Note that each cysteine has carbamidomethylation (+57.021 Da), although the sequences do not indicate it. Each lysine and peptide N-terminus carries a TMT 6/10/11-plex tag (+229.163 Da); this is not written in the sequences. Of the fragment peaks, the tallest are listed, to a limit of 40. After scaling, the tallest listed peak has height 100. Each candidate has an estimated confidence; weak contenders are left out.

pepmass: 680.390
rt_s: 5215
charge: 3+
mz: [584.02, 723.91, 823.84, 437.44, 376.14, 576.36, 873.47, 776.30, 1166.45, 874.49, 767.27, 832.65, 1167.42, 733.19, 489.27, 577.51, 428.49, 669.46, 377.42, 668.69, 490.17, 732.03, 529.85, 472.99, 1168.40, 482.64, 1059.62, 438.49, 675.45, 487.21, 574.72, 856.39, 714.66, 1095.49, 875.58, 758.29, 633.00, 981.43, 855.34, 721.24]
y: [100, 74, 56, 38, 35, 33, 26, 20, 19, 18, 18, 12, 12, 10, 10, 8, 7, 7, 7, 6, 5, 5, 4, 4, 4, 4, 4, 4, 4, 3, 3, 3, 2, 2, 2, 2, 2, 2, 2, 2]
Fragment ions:
y1: 376.14
y6(2+): 437.44
b2: 487.21
y2: 489.27
y8(2+): 529.85
b10-H2O(2+): 574.72
y3: 576.36
y3 M+1: 577.51
b10(2+): 584.02
y4: 675.45
y5-H2O: 758.29
b14-H2O(2+) or b14-NH3(2+): 767.27
y5 or b14(2+): 776.30
b15(2+): 832.65
y6-H2O: 855.34
y6-NH3: 856.39
y6: 873.47
y6 M+1: 874.49
b8: 981.43
b9: 1095.49
b10: 1166.45
b10 M+1: 1167.42
Proposed sequence: EQPPAGTANAPTVSIK
Assignment confidence: secure, 99%
Lower-ranked matches: none in contention
Monoisotopic mass: 2038.1464 Da; Protein: Gamma-aminobutyric acid receptor subunit alpha-5 (Gabra5, Q8BHJ7); Species: Mus musculus

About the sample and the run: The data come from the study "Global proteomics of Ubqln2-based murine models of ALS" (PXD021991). The study's record names Homo sapiens and Mus musculus. Sample conditions: material: hippocampus; tmt channels: Ubqln2 knockout and wild type littermates mixed; method: TMT10-plex SPS-MS3, Orbitrap Fusion; fraction: 3. Enzymatic digestion was performed using trypsin. Fragmentation: CID. Fragments were measured at unit resolution, so match them within 0.5 m/z.